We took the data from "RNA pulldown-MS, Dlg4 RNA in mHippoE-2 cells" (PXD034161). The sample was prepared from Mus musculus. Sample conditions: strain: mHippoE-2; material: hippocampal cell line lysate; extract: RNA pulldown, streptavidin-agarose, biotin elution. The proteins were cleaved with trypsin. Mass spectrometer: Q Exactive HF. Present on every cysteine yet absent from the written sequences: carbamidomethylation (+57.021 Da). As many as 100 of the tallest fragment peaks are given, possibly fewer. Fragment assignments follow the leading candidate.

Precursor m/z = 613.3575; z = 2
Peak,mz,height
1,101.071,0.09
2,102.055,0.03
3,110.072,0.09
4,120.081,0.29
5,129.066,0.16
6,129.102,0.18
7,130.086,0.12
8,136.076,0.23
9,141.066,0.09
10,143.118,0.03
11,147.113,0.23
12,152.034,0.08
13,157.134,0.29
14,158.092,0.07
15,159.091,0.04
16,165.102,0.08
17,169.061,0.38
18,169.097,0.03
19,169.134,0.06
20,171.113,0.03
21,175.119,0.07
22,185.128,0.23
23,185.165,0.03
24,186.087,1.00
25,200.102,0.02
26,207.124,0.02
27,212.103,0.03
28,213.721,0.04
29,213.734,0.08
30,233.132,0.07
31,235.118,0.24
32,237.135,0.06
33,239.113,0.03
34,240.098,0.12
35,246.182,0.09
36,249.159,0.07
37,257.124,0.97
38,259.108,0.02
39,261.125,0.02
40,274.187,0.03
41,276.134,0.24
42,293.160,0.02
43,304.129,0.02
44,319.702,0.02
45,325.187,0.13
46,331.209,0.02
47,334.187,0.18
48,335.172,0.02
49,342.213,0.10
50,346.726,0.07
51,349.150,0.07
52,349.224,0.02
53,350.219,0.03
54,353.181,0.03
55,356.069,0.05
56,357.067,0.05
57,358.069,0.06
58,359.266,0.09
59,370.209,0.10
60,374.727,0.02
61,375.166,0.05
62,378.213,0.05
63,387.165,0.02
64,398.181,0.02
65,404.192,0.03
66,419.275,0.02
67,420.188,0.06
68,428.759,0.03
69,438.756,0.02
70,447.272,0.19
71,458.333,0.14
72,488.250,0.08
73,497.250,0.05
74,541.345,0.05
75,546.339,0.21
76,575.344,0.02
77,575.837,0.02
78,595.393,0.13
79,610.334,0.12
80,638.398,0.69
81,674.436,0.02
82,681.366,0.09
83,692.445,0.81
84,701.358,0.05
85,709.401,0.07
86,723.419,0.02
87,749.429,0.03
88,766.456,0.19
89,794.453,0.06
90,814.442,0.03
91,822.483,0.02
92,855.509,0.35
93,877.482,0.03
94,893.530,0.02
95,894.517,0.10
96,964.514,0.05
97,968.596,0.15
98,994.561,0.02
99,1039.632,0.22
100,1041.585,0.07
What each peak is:
175.119: y1 +R
274.187: y2 +V
331.209: y3 +G
541.345: y5 +PL
638.398: y6 +P
319.702: y6^2
766.456: y7 +Q
894.517: y8 +Q
1041.585: y9 +F
185.128: b2 +AI
158.092: y1-NH3
749.429: y7-NH3
157.134: a2
101.071: imm Q
120.081: imm F
Peptide: AIFQQPPLGVR - 0.99
Mods: none
Elemental formula: C57H92N16O14
Monoisotopic mass: 1224.6979 Da
Mass error: +2.1 ppm
Intensity explained: 19%
Order taken from the database: A1-I2, P7-L8